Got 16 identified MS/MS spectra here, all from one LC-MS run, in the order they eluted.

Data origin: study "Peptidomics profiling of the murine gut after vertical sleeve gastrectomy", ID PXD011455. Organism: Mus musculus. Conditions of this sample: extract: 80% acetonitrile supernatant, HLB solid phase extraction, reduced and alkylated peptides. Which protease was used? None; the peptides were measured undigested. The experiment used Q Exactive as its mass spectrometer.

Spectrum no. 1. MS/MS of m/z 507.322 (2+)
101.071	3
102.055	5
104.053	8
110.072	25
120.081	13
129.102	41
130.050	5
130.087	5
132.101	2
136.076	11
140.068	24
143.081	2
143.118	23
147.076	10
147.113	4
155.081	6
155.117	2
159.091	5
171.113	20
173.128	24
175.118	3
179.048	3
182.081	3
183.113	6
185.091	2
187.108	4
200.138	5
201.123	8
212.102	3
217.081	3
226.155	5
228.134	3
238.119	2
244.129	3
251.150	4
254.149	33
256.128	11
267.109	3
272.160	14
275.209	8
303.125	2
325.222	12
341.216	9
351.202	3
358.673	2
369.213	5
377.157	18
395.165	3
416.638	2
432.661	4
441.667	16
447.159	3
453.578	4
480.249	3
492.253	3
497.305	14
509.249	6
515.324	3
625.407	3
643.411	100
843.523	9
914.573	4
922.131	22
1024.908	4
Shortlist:
1. VATVPGTLKK: 95%
Molecular formula: C46H84N12O13 | Calculated monoisotopic mass: 1012.6281 Da | Explained intensity: 48% | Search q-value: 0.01 | Source protein: Large ribosomal subunit protein uL30 (Rpl7, P14148) | Organism: Mus musculus
Labelled peaks:
129.102,y1-H2O
130.087,y1-NH3
143.118,a2
147.113,y1
171.113,b2
238.119,internal PGT-H2O
254.149,b3-H2O
256.128,internal PGT
272.160,b3
275.209,y2
369.213,internal ATVP
497.305,internal PGTLK
625.407,y6-H2O
643.411,y6
843.523,y8
914.573,y9

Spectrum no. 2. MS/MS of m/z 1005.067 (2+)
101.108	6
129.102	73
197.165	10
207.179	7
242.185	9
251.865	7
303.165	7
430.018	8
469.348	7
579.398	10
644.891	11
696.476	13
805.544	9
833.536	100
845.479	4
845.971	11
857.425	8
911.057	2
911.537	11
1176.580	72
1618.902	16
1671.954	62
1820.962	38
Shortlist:
1. KVLKQVHPDTGISSKAMGI: 90%
Molecular formula: C88H153N25O26S | Calculated monoisotopic mass: 2008.1139 Da | Explained intensity: 69% | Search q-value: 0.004
Labelled peaks:
101.108,a1
242.185,internal LK
303.165,internal SSK
469.348,b4
579.398,b5-H2O
696.476,b6
833.536,b7
845.479,b16²⁺
1176.580,y12
1618.902,b15
1671.954,b16-H2O
1820.962,b17

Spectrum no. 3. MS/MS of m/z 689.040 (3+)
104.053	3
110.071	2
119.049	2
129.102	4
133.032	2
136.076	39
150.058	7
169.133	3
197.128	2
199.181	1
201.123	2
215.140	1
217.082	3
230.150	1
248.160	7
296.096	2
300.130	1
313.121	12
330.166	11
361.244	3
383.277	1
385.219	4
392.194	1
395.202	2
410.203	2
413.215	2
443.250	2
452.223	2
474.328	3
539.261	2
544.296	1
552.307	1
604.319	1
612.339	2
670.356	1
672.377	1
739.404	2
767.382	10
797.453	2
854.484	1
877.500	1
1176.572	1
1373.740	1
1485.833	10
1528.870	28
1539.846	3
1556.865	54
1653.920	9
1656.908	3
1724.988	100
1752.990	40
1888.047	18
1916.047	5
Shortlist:
1. LLRKGNYAERVGAGAPVYM: 90%
Molecular formula: C92H149N27O25S | Calculated monoisotopic mass: 2064.0939 Da | Explained intensity: 80% | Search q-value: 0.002
Labelled peaks:
104.053,M immonium
136.076,Y immonium
150.058,y1
169.133,internal PV-CO
197.128,internal PV
199.181,a2
313.121,y2
383.277,b3
385.219,internal ERV
1485.833,b14
1528.870,a15
1539.846,b15-NH3
1556.865,b15
1653.920,b16
1724.988,a17
1752.990,b17
1888.047,a18
1916.047,b18

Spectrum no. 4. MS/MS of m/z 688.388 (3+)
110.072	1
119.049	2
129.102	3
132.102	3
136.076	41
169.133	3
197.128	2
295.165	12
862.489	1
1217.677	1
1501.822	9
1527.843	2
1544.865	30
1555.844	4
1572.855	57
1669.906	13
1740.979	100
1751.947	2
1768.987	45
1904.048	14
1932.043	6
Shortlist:
1. LLRKGNYSERVGAGAPVYL: 90%
Molecular formula: C93H151N27O26 | Calculated monoisotopic mass: 2062.1324 Da | Explained intensity: 97% | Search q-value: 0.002
Labelled peaks:
132.102,y1
136.076,Y immonium
169.133,internal PV-CO
197.128,internal PV
295.165,y2
1217.677,b10
1501.822,b14
1544.865,a15
1555.844,b15-NH3
1572.855,b15
1669.906,b16
1740.979,a17
1751.947,b17-NH3
1768.987,b17
1904.048,a18
1932.043,b18

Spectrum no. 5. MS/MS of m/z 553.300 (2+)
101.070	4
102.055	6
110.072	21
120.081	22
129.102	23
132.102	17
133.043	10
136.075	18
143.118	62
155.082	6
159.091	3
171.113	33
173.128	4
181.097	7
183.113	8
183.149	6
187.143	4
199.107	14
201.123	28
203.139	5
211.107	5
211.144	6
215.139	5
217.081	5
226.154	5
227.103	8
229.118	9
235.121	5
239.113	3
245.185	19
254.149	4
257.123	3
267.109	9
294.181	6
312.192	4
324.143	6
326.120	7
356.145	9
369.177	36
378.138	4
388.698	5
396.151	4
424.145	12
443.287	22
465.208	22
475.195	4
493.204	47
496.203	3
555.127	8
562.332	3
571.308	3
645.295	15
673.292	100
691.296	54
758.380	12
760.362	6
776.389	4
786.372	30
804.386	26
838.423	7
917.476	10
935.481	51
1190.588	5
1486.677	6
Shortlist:
1. VAPEEHPTLL: 90%
Molecular formula: C50H80N12O16 | Calculated monoisotopic mass: 1104.5815 Da | Explained intensity: 40% | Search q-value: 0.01
Labelled peaks:
102.055,E immonium
110.072,H immonium
132.102,y1
143.118,a2
171.113,b2
245.185,y2
294.181,internal PTL-H2O
312.192,internal PTL
356.145,internal PEE
378.138,internal EEH-H2O
396.151,internal EEH
443.287,y4
465.208,internal EHPT
493.204,internal PEEH
562.332,y5-H2O
645.295,b6-H2O
760.362,b7
838.423,y7
917.476,y8-H2O
935.481,y8

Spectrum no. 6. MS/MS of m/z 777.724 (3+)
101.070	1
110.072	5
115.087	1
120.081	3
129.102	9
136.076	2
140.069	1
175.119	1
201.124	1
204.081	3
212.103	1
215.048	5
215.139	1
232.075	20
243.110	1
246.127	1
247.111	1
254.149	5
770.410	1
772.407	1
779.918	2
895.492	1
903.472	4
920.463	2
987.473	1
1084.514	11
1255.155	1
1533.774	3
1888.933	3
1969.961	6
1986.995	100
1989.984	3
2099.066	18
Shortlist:
1. AC[Carbamidomethyl]LPNLERVGHPKERC[Carbamidomethyl]FTF: 90%
Molecular formula: C102H159N31O28S2 | Calculated monoisotopic mass: 2330.1412 Da | Explained intensity: 69% | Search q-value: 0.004 | Source protein: NADH-cytochrome b5 reductase 3 (Cyb5r3, Q9DCN2) | Organism: Mus musculus
Labelled peaks:
110.072,H immonium
120.081,F immonium
204.081,a2
212.103,internal PN
232.075,b2
987.473,y7
1084.514,y8
1533.774,y12
1969.961,y16-NH3
1986.995,y16

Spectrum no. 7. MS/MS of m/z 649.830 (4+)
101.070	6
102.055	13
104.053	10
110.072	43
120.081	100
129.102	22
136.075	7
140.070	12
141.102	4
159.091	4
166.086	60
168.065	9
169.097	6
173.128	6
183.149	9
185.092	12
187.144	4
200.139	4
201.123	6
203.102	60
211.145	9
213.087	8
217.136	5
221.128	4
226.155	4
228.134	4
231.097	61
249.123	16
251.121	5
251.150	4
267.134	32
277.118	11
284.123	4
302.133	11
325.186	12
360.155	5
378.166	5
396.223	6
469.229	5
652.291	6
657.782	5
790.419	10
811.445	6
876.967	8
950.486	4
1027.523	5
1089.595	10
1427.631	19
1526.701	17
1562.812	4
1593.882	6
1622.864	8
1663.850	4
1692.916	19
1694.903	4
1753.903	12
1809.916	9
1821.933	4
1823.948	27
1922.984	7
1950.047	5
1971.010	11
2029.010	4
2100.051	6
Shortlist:
1. TEAPLNPKANREKMTQIMFETF: 90%
Molecular formula: C114H182N30O35S2 | Calculated monoisotopic mass: 2595.2825 Da | Explained intensity: 58% | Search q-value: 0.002
Labelled peaks:
101.070,Q immonium
102.055,E immonium
104.053,M immonium
120.081,F immonium
141.102,internal AP-CO
166.086,y1
169.097,internal AP
183.149,internal PL-CO
200.139,internal KA
203.102,a2
211.145,internal PL
213.087,b2-H2O
226.155,internal PK
228.134,internal LN
231.097,b2
249.123,y2-H2O
267.134,y2
277.118,internal FE
284.123,b3-H2O
302.133,b3
325.186,internal PLN
378.166,y3-H2O
396.223,internal APLN
1027.523,b18²⁺
1562.812,b14-H2O
1663.850,b15-H2O
1809.916,b16
1922.984,b17

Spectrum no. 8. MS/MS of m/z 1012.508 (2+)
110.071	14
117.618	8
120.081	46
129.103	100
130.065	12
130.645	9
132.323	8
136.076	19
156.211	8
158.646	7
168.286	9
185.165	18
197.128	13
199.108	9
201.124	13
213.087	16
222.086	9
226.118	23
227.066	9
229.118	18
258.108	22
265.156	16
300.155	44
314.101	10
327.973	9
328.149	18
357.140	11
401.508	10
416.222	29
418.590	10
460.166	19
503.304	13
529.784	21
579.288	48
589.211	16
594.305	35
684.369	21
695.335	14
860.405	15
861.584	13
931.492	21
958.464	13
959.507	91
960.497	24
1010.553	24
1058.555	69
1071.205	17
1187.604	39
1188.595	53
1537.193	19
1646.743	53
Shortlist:
1. ASTRYPPSVVESDAADIVF: 90%
Molecular formula: C90H138N22O31 | Calculated monoisotopic mass: 2022.9898 Da | Explained intensity: 50% | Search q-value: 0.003 | Source protein: Collagen alpha-3(VI) chain (Col6a3, E9PWQ3) | Organism: Mus musculus
Labelled peaks:
120.081,F immonium
136.076,Y immonium
201.124,internal VE-CO
229.118,internal VE
258.108,internal DAA
265.156,y2
300.155,internal ADI
416.222,b4
529.784,b10²⁺
579.288,b5
594.305,b11²⁺
695.335,b13²⁺
931.492,a9
959.507,b9
1058.555,b10
1187.604,b11
1646.743,b16

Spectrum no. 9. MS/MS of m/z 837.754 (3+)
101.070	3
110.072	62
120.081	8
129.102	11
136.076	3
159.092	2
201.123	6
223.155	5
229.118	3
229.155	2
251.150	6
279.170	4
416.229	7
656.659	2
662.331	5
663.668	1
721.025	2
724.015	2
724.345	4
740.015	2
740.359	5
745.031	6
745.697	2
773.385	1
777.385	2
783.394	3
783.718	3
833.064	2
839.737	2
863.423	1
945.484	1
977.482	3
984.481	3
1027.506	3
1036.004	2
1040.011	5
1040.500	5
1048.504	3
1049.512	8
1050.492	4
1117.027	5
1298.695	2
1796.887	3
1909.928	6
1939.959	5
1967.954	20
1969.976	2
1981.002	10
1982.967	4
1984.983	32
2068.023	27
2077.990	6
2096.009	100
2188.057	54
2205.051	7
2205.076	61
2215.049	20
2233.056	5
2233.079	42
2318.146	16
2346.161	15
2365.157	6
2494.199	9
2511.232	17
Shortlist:
1. DLSIRC[Carbamidomethyl]GMDRFKVFANGQHLF: 90%
Molecular formula: C111H171N33O30S2 | Calculated monoisotopic mass: 2510.2311 Da | Explained intensity: 66% | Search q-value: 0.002 | Source protein: Galectin-4 (Lgals4, Q8K419) | Organism: Mus musculus
Labelled peaks:
101.070,Q immonium
110.072,H immonium
120.081,F immonium
201.123,a2
223.155,internal HL-CO
229.118,b2
251.150,internal HL
279.170,y2
416.229,y3
740.359,b12²⁺
863.423,b14²⁺
984.481,b17²⁺
1048.504,b18²⁺
1796.887,b15
1939.959,a17
1967.954,b17
2068.023,a18
2077.990,b18-H2O
2096.009,b18
2205.076,a19
2215.049,b19-H2O
2233.079,b19
2318.146,a20
2346.161,b20
2511.232,precursor

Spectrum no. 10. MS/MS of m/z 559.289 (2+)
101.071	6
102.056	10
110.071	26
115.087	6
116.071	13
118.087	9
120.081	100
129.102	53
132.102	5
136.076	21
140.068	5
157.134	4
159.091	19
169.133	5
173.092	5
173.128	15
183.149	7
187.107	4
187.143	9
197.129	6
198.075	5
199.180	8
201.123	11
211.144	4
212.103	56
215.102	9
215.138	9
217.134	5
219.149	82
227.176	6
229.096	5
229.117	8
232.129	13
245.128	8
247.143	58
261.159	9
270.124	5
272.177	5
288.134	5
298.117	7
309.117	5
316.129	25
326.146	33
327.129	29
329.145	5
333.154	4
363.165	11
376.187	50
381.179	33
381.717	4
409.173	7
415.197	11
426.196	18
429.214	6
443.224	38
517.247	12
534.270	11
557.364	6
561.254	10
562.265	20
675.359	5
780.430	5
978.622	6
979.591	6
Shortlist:
1. FVEWIPNNV: 95%
Molecular formula: C54H76N12O14 | Calculated monoisotopic mass: 1116.5604 Da | Explained intensity: 62% | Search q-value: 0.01
Labelled peaks:
102.056,E immonium
118.087,y1
120.081,F immonium
159.091,W immonium
183.149,internal IP-CO
201.123,internal VE-CO
211.144,internal IP
212.103,internal PN
215.102,y2-NH3
219.149,a2
229.117,internal VE
232.129,y2
247.143,b2
288.134,internal EW-CO
298.117,internal EW-H2O
316.129,internal EW
326.146,internal PNN
329.145,y3-NH3
376.187,b3
415.197,internal VEW
426.196,y4-NH3
429.214,internal EWI
443.224,y4
534.270,a4
562.265,b4
675.359,b5

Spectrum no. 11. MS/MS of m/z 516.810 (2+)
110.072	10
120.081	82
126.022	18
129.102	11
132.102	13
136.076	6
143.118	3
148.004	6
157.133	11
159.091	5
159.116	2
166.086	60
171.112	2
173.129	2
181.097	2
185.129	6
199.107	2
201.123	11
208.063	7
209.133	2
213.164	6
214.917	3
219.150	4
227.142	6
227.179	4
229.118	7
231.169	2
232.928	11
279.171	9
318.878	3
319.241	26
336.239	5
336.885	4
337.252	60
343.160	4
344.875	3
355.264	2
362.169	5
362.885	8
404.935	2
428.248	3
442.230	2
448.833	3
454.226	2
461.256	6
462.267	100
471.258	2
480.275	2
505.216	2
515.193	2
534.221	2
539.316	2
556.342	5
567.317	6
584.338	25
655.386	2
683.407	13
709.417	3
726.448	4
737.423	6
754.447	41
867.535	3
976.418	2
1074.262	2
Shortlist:
1. KLDNLVAIF: 90%
Molecular formula: C49H81N11O13 | Calculated monoisotopic mass: 1031.6015 Da | Explained intensity: 39% | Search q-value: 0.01
Labelled peaks:
120.081,F immonium
166.086,y1
279.171,y2
343.160,internal LDN
442.230,internal DNLV
454.226,b4-NH3
471.258,b4
556.342,a5
567.317,b5-NH3
584.338,b5
683.407,b6
726.448,a7
737.423,b7-NH3
754.447,b7
867.535,b8

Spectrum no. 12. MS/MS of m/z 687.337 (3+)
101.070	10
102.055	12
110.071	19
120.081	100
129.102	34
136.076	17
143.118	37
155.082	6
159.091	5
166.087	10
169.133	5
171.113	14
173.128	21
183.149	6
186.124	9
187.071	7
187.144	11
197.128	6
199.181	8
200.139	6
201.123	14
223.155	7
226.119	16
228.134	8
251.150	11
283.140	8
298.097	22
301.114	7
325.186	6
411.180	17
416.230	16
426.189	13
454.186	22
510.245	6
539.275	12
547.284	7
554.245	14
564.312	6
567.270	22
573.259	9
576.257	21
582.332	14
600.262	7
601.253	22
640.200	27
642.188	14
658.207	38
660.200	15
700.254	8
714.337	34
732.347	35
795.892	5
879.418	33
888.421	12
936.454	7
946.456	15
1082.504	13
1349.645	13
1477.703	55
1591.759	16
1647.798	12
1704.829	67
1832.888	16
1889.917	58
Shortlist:
1. SLGPQVAEGENVFGVC[Carbamidomethyl]HIF: 90%
Molecular formula: C92H138N24O28S | Calculated monoisotopic mass: 2058.9833 Da | Explained intensity: 34% | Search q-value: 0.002 | Source protein: Small ribosomal subunit protein uS11 (Rps14, P62264) | Organism: Mus musculus
Labelled peaks:
101.070,Q immonium
102.055,E immonium
110.071,H immonium
120.081,F immonium
166.087,y1
173.128,a2
201.123,b2
283.140,internal GPQ
301.114,internal GEN
325.186,internal PQV
411.180,internal C[Carbamidomethyl]HI
416.230,y3
454.186,internal GVC[Carbamidomethyl]H
564.312,b6-H2O
576.257,y4
582.332,b6
732.347,y6
879.418,y7
1082.504,b11

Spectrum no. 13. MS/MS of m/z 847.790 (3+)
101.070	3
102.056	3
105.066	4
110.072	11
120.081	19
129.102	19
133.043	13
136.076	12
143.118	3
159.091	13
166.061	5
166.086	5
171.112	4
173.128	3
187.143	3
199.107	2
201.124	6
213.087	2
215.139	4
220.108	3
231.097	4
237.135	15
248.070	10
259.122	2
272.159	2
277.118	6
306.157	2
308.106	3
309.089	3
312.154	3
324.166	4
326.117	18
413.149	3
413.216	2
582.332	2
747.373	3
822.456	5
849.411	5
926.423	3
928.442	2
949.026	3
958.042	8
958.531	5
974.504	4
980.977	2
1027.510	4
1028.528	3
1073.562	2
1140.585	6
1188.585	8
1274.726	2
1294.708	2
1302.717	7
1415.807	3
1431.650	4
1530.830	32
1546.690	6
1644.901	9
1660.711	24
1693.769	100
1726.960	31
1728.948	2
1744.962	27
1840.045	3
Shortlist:
1. VHSKPAREQLGVLDITIGLTSC[Carbamidomethyl]F: 99%
Molecular formula: C112H185N31O34S | Calculated monoisotopic mass: 2540.3421 Da | Explained intensity: 42% | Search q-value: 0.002 | Source protein: Cytochrome c oxidase subunit 8A, mitochondrial (Cox8a, Q64445) | Organism: Mus musculus
Labelled peaks:
101.070,Q immonium
102.056,E immonium
110.072,H immonium
120.081,F immonium
133.043,C(cam) immonium
166.086,y1
237.135,b2
272.159,internal TIG
306.157,b3-H2O
308.106,y2-H2O
324.166,b3
326.117,y2
413.149,y3
822.456,b15²⁺
949.026,b18-H2O²⁺
958.042,b18²⁺
1274.726,a12
1302.717,b12
1415.807,b13
1530.830,b14
1726.960,b16-H2O
1744.962,b16
1840.045,b17-H2O

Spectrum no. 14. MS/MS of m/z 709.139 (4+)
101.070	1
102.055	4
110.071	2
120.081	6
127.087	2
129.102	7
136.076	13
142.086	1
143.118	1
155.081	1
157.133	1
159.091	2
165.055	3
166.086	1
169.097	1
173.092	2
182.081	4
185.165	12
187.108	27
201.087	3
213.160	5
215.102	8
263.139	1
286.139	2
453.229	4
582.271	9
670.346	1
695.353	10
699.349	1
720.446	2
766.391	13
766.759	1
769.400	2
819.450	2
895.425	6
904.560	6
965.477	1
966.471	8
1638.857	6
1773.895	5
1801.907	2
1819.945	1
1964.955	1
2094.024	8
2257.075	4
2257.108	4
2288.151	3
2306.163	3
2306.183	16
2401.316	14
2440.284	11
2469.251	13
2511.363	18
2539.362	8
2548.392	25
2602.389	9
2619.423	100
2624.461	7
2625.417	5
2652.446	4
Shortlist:
1. DVAFGERHLFRVPNYQALLRGVLY: 90%
Molecular formula: C132H201N37O33 | Calculated monoisotopic mass: 2832.5188 Da | Explained intensity: 67% | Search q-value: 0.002 | Source protein: Collagen alpha-1(VI) chain (Col6a1, Q04857) | Organism: Mus musculus
Labelled peaks:
101.070,Q immonium
102.055,E immonium
110.071,H immonium
120.081,F immonium
136.076,Y immonium
182.081,y1
185.165,internal VL-CO
187.108,a2
213.160,internal VL
215.102,b2
286.139,b3
720.446,y6
904.560,y8
1638.857,b14
1801.907,b15
2401.316,y20
2440.284,b21
2511.363,a22
2539.362,b22
2548.392,y21
2602.389,y22-NH3
2619.423,y22
2624.461,a23
2652.446,b23

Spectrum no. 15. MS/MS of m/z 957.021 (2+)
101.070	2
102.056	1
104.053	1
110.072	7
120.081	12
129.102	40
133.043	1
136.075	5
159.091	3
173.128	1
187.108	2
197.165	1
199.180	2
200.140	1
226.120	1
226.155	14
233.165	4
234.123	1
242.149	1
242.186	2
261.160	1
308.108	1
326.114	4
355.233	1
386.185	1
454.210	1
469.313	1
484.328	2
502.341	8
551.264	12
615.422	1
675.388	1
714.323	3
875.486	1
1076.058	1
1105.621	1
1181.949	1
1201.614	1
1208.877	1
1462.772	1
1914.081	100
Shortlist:
1. FLKIIQLLDDYPKC[Carbamidomethyl]F: 99%
Molecular formula: C92H141N19O23S | Calculated monoisotopic mass: 1912.0168 Da | Explained intensity: 24% | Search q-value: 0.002 | Source protein: Large ribosomal subunit protein uL10 (Rplp0, P14869) | Organism: Mus musculus
Labelled peaks:
101.070,Q immonium
120.081,F immonium
133.043,C(cam) immonium
136.075,Y immonium
233.165,a2
261.160,b2
308.108,y2-H2O
326.114,y2
355.233,internal IIQ
386.185,internal PKC[Carbamidomethyl]
454.210,y3
484.328,b4-H2O
502.341,b4
551.264,y4
615.422,b5
714.323,y5

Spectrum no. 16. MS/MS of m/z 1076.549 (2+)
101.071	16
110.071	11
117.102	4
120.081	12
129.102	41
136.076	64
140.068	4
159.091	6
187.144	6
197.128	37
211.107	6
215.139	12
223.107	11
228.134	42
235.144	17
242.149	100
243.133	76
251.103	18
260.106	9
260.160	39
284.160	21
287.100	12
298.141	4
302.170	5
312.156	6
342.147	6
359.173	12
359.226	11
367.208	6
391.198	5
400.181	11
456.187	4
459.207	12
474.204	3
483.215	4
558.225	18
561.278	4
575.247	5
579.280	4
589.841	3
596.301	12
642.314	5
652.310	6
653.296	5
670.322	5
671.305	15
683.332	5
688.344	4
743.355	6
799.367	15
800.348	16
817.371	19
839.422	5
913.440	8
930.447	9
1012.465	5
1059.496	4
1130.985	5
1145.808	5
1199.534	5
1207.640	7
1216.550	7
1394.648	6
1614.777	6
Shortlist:
1. QMVDTLEINGDITLSYVQI: 99%
Molecular formula: C94H154N22O33S | Calculated monoisotopic mass: 2151.0769 Da | Explained intensity: 76% | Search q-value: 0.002 | Source protein: Galectin-4 (Lgals4, Q8K419) | Organism: Mus musculus
Labelled peaks:
101.071,a1
136.076,Y immonium
187.144,internal TL-CO
197.128,internal TL-H2O
215.139,internal TL
223.107,internal SY-CO
228.134,internal IN
242.149,y2-H2O
243.133,y2-NH3
251.103,internal SY
260.106,b2
260.160,y2
284.160,internal TLS-H2O
287.100,internal NGD
302.170,internal TLS
342.147,b3-NH3
359.173,b3
359.226,y3
391.198,internal YVQ
400.181,internal INGD
456.187,b4-H2O
459.207,internal DTLE
474.204,b4
558.225,b5-NH3
575.247,b5
670.322,b6-H2O
671.305,b6-NH3
688.344,b6
799.367,b7-H2O
800.348,b7-NH3
817.371,b7
913.440,b8-NH3
930.447,b8
1199.534,b11-NH3
1216.550,b11